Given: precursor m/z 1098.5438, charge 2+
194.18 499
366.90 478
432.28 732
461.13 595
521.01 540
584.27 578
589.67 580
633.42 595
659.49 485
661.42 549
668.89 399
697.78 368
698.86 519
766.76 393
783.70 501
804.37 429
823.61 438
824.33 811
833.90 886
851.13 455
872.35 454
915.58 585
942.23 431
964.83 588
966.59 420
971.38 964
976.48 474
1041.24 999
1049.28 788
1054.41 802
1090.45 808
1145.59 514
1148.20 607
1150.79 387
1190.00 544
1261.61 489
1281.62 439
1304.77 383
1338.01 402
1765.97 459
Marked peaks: 915.58 is y8; 1304.77 is y12; 833.90 is y15++; 1281.62 is b12; 432.28 is y3 or b4
Best candidate: KTSDVETMSSQSALALDERK
P(correct): 0.60
Also possible: nothing close
Observed mass: 2195.073 Da

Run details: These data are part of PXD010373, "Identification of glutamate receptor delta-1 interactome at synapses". The sample is from Mus musculus. Conditions of this sample: strain: Swiss; material: brain synaptic membrane fraction; time: postnatal day 15; extract: immunoprecipitation, on-bead tryptic digest. The peptides come from proteins digested with trypsin. Acquisition details: instrument Orbitrap Fusion Lumos, fragmentation HCD. The fragment scans are low resolution (about ±0.5 m/z).